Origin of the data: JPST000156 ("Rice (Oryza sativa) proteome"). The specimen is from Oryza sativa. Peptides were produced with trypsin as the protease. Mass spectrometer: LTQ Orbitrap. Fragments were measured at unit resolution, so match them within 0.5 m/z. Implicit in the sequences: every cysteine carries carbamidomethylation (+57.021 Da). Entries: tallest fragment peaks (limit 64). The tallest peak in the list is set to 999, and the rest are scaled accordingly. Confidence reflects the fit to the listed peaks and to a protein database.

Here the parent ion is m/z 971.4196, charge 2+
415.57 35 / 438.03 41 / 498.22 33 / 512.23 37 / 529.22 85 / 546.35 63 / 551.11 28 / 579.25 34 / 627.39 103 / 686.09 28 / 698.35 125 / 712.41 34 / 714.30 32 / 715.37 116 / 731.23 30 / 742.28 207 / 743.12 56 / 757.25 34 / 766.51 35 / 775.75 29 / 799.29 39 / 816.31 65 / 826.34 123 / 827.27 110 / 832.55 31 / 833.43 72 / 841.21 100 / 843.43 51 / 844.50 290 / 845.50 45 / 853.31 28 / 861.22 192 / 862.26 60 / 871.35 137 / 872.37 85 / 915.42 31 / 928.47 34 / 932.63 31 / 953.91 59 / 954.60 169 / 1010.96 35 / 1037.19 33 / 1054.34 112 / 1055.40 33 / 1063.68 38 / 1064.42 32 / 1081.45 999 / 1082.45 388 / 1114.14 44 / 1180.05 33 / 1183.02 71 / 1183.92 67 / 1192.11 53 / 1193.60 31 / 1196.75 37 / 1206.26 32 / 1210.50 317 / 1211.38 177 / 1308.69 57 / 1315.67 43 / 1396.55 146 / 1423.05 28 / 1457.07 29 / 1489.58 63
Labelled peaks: 498.22 -> y3; 627.39 -> y4; 742.28 -> y5; 871.35 -> y6; 1081.45 -> y8; 1210.50 -> y9; 1396.55 -> y10; 841.21 -> y13^2; 546.35 -> b5; 1315.67 -> b11; 853.31 -> y6-H2O; 1064.42 -> y8-NH3; 529.22 -> b5-NH3; 714.30 -> b6-H2O; 715.37 -> b6-NH3; 843.43 -> b7-H2O; 844.50 -> b7-NH3; 833.43 -> a7; 743.12 -> y5 M+1; 845.50 -> b7-NH3 M+1; 872.37 -> y6 M+1; 1082.45 -> y8 M+1; 1211.38 -> y9 M+1
Proposed peptides: {"LFGNNWEPIEDECYR": "99%"}
PTMs: only the fixed ones
Calculated mass: 1940.8363 Da
Mass error: -6.0 ppm
Explained intensity: 62%
Cleavages seen: 8 of 14
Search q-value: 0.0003
Organism: Oryza sativa
Order taken from the database: L1-F2, G3-N5, P8-I9, C13-R15